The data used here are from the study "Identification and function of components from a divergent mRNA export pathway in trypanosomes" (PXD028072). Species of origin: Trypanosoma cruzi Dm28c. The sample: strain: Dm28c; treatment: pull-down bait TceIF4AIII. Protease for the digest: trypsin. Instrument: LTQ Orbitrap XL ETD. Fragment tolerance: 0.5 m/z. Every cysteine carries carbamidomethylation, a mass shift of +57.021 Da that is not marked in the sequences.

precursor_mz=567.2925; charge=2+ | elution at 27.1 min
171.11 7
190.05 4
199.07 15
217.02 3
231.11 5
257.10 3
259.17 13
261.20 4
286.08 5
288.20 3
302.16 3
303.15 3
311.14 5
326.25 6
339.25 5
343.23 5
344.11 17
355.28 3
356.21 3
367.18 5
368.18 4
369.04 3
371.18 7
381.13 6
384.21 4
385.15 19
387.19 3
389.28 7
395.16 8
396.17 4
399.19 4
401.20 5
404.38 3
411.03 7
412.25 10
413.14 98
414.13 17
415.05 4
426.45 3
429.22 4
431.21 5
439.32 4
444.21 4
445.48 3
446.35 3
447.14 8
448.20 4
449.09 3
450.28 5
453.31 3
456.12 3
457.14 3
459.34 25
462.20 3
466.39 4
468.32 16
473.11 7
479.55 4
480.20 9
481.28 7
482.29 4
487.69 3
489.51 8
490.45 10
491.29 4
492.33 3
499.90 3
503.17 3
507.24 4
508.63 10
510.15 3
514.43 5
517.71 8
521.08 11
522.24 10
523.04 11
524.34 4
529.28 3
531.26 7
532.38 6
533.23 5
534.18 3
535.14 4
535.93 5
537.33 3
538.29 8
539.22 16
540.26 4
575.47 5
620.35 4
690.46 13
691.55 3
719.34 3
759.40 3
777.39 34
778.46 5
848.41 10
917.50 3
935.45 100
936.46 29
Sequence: VVSASDDATLR
Probability correct: 99%
PTMs: none; Precursor mass error: -1.7 ppm; Share of listed intensity explained: 33%; Observed mass: 1132.570 Da; Stretches of unproven order: D6-A8, L10-R11
Peak assignments: a2+ (171.11), b2+ (199.07), y2+ (288.20), b4-H2O+ (339.25), y3+ (389.28), b5+ (444.21), y9-H2O++ (459.34), y9++ (468.32), y6+ (690.46), y6+ 13C (691.55), y7-H2O+ (759.40), y7+ (777.39), y7+ 13C (778.46), y8+ (848.41), y9+ (935.45), y9+ 13C (936.46)